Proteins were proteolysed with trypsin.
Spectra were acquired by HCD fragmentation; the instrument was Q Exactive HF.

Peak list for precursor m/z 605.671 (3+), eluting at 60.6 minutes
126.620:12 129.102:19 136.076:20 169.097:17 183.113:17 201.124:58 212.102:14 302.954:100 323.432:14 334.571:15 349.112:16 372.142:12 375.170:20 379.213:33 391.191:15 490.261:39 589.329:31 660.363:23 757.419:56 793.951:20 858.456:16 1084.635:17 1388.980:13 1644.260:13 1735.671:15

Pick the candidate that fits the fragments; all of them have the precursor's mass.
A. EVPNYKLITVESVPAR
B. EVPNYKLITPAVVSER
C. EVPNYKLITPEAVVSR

Final answer: B, EVPNYKLITPAVVSER. How many b and y ions match? 5 for A, 8 for B and 6 for C.

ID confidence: confident
Fragment matches: imm Y 136.076, internal PA 169.097, a2 201.124, internal PN 212.102, y7^2 379.213, y3 391.191, y4 490.261, y5 589.329, y6 660.363, y7 757.419, y14^2 793.951, y10 1084.635